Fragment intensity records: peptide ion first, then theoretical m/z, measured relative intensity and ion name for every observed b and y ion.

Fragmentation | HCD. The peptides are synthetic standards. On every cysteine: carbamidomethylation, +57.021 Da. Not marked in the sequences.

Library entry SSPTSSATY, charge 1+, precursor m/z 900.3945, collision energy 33
175.071	100	b2
182.081	60	y1
272.124	50	b3
283.129	410	y2
373.172	649	b4
460.204	120	b5
528.230	90	y5
547.236	160	b6
618.273	140	b7
719.321	110	b8
726.330	999	y7

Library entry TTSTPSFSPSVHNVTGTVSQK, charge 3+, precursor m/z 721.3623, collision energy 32
147.113	90	y1
203.103	599	b2
275.171	50	y2
362.203	240	y3
461.272	60	y4
535.783	110	y10(2+)
619.341	130	y6
677.360	290	y13(2+)
720.389	200	y7
720.876	250	y14(2+)
794.410	120	y15(2+)
819.457	70	y8
837.926	280	y16(2+)
886.452	999	y17(2+)
933.500	190	y9
936.976	80	y18(2+)
980.492	150	y19(2+)
1070.559	240	y10
1256.659	50	y12
1353.712	240	y13
1440.744	60	y14

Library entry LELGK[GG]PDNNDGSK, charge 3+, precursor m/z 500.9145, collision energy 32
147.113	30	y1
234.145	10	y2
243.134	280	b2
291.166	80	y3
406.193	40	y4
423.683	110	y8(2+)
520.236	40	y5
544.752	80	y9(2+)
573.263	40	y10(2+)
629.805	70	y11(2+)
634.279	120	y6
655.377	20	b5
694.326	10	y12(2+)
749.306	80	y7
846.359	999	y8
1145.518	30	y10

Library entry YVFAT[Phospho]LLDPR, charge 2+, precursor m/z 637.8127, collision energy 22
263.139	310	b2
272.172	999	y2
387.199	160	y3
410.207	100	b3
481.245	90	b4
500.283	130	y4
506.747	190	y8(2+)
865.418	80	y7
888.427	80	b7
1003.454	200	b8
1012.486	380	y8

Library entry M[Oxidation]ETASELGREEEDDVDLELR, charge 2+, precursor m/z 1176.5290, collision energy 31
175.119	310	y1
277.085	50	b2
288.203	599	y2
417.246	70	y3
530.330	999	y4
645.357	70	y5
744.425	589	y6
787.868	40	y13(2+)
844.410	240	y14(2+)
859.452	539	y7
952.448	50	y16(2+)
974.479	100	y8
987.966	60	y17(2+)
1038.490	290	y18(2+)
1103.011	70	y19(2+)
1103.521	170	y9
1232.564	80	y10
1361.607	50	y11
1493.606	110	b13
1608.633	110	b14
1822.728	150	b16

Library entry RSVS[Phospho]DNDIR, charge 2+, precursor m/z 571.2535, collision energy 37
175.119	180	y1
244.140	20	b2
288.203	999	y2
343.209	20	b3
517.273	70	y4
632.300	20	y5
854.304	20	b7

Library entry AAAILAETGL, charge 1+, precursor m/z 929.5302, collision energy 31
132.102	30	y1
143.081	20	b2
189.123	40	y2
214.119	140	b3
290.171	160	y3
327.203	999	b4
419.214	30	y4
440.287	390	b5
490.251	40	y5
511.324	210	b6
603.335	30	y6
640.366	70	b7
741.414	30	b8
798.436	30	b9

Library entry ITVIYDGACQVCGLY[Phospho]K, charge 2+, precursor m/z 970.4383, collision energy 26
147.113	90	y1
215.139	160	b2
314.207	649	b3
390.142	310	y2
427.292	300	b4
560.248	420	y4
705.382	110	b6
720.279	549	y5
757.296	290	y12(2+)
813.838	280	y13(2+)
819.347	320	y6
1107.436	370	y8
1178.473	140	y9
1220.598	110	b11
1235.495	879	y10
1350.522	829	y11
1513.585	999	y12
1626.669	90	y13

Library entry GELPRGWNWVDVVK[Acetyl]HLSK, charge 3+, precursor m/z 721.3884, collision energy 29
147.113	70	y1
187.071	180	b2
234.145	60	y2
300.155	60	b3
347.229	40	y3
377.235	50	y6(2+)
426.769	60	y7(2+)
455.730	40	b8(2+)
484.288	280	y4
533.816	50	y9(2+)
548.770	130	b9(2+)
654.393	290	y5
655.817	40	b11(2+)
753.462	350	y6
796.410	60	b7
852.530	160	y7
910.453	659	b8
932.005	140	y15(2+)
967.557	999	y8
1066.625	240	y9
1096.532	380	b9
1310.628	160	b11

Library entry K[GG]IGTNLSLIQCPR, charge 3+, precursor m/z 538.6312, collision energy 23
175.119	10	y1
272.172	80	y2
280.634	80	y4(2+)
314.674	10	b5(2+)
337.176	220	y5(2+)
356.229	50	b2
371.216	70	b6(2+)
393.718	110	y6(2+)
414.732	170	b7(2+)
432.202	330	y3
437.234	70	y7(2+)
471.274	110	b8(2+)
493.776	20	y8(2+)
527.816	100	b9(2+)
560.261	999	y4
591.846	30	b10(2+)
628.341	280	b5
671.861	20	b11(2+)
673.345	799	y5
741.425	240	b6
786.429	400	y6
828.457	280	b7
873.461	230	y7
941.541	410	b8
1054.625	50	b9

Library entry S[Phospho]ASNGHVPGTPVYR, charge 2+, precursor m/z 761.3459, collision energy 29
175.119	30	y1
338.182	10	y2
513.280	30	y9(2+)
534.303	70	y4
541.791	30	y10(2+)
598.812	40	y11(2+)
634.198	80	b6
642.328	50	y12(2+)
677.847	50	y13(2+)
692.373	30	y6
733.266	160	b7
789.425	999	y7
888.494	170	y8
1025.553	30	y9
1082.574	30	y10

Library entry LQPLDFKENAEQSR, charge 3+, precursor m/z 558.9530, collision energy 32
175.119	160	y1
242.150	450	b2
262.151	60	y2
390.210	110	y3
481.239	130	y8(2+)
519.252	90	y4
554.773	290	y9(2+)
590.289	160	y5
612.286	300	y10(2+)
668.828	240	y11(2+)
704.332	290	y6
717.355	999	y12(2+)
833.375	430	y7
961.470	260	y8
1108.538	130	y9
1223.565	160	y10
1336.649	30	y11

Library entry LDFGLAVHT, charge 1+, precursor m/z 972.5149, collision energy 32
229.118	40	b2
257.124	999	y2
356.193	200	y3
376.187	30	b3
427.230	170	y4
433.208	320	b4
540.314	40	y5
546.292	170	b5
597.336	70	y6
617.329	350	b6
716.398	110	b7
744.404	140	y7
853.457	130	b8
859.431	20	y8